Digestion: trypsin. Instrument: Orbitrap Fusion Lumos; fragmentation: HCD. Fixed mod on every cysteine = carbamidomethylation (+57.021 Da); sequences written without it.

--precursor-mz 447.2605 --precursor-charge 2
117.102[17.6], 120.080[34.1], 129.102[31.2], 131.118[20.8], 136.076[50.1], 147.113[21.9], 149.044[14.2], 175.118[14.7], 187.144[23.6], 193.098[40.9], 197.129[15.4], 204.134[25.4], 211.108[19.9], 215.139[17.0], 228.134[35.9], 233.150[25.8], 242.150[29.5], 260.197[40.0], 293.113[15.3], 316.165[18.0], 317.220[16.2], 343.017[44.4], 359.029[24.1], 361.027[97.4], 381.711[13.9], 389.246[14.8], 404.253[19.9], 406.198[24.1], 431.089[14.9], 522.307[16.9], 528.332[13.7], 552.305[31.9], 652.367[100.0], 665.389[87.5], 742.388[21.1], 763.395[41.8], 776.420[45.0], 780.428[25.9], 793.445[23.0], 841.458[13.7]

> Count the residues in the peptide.
The peptide has 8 residues.

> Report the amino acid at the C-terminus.
Lysine [K].

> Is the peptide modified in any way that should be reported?
None.

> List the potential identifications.
LQTFSLGK
Confidence in the match: 0.99
Close rivals: -

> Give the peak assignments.
147.11 (y1+); 204.13 (y2+); 317.22 (y3+); 404.25 (y4+); 652.37 (y6+); 780.43 (y7+); 242.15 (b2+); 129.10 (y1-H2O+); 763.40 (y7-NH3+); 381.71 (y7-H2O++); 120.08 (imm. F)